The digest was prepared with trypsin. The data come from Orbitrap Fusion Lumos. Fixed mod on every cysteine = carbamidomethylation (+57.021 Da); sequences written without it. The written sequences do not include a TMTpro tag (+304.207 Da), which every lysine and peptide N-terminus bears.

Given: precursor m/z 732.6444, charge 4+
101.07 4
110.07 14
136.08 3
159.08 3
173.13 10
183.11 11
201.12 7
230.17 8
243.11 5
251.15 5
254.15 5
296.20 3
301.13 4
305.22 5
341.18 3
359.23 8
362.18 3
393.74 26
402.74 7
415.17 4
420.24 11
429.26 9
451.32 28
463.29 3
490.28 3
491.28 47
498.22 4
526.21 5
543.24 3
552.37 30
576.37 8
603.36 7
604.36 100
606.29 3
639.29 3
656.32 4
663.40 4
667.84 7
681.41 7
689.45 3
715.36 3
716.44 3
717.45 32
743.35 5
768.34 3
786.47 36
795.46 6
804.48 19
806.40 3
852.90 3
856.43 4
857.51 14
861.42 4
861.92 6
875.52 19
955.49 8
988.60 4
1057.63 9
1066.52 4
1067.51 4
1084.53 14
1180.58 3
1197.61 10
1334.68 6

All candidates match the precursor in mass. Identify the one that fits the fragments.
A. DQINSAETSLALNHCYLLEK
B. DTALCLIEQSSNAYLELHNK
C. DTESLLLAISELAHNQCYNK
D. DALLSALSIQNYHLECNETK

Answer: D
How many b and y ions match? 2 for A, 3 for B, 2 for C and 17 for D.

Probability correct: 0.99
Ions assigned: imm(Q) 101.07, imm(H) 110.07, imm(Y) 136.08, internal SA 159.08, internal LS-CO 173.13, internal LS-H2O 183.11, internal LS 201.12, internal QN 243.11, internal HL 251.15, internal YH 301.13, intact tag 305.22, internal NYH 415.17, b1+ 420.24, y1+ 451.32, a2+ 463.29, b2+ 491.28, y2+ 552.37, a3+ 576.37, b3+ 604.36, y3-H2O+ 663.40, y8++ 667.84, y3+ 681.41, a4+ 689.45, b4+ 717.45, b5-H2O+ 786.47, y4+ 795.46, b5+ 804.48, y10++ 806.40, b6-H2O+ 857.51, y11-H2O++ 861.42, y11-NH3++ 861.92, b6+ 875.52, y5+ 955.49, b7+ 988.60, b8-H2O+ 1057.63, y6-H2O+ 1066.52, y6-NH3+ 1067.51, y6+ 1084.53, y7-NH3+ 1180.58, y7+ 1197.61, y8+ 1334.68